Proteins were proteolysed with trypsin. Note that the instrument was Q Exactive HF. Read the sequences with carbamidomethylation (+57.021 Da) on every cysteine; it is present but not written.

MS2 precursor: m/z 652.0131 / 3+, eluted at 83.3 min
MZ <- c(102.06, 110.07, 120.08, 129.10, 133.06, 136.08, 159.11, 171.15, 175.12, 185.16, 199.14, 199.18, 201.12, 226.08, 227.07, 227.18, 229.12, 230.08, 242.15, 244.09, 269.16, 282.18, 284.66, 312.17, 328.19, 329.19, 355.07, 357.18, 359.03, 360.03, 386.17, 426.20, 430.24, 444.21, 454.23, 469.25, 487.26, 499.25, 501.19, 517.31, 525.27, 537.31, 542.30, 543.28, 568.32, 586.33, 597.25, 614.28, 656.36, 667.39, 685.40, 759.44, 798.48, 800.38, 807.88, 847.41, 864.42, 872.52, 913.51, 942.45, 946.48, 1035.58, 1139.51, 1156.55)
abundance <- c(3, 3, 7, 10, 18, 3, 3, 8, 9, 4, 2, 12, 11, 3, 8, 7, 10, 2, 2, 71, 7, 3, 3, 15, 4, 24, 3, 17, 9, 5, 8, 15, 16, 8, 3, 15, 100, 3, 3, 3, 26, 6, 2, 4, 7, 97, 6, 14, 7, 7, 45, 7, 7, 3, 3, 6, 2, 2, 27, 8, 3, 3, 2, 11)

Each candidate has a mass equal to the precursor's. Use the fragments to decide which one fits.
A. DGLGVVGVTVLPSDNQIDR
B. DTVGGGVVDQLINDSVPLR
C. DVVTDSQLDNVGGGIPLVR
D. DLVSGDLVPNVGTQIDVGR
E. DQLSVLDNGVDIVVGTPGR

E fits best.

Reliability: 0.99
Peak identities: y1 at 175.12, y3 at 329.19, y4 at 430.24, y5 at 487.26, y6 at 586.33, y7 at 685.40, y8 at 798.48, y9 at 913.51, b2 at 244.09, b3 at 357.18, b4 at 444.21, b5 at 543.28, b6 at 656.36, b9 at 942.45, b11 at 1156.55, y3-NH3 at 312.17, y5-H2O at 469.25, y6-H2O at 568.32, y6-H2O(2+) at 284.66, y7-H2O at 667.39, b2-H2O at 226.08, b2-NH3 at 227.07, b4-H2O at 426.20, b5-H2O at 525.27, b11-NH3 at 1139.51, internal-VV-CO at 171.15, internal-VV at 199.14, internal-LS at 201.12, internal-LD at 229.12, internal-DN at 230.08, internal-QL at 242.15, internal-VLD at 328.19, internal-DNGV at 386.17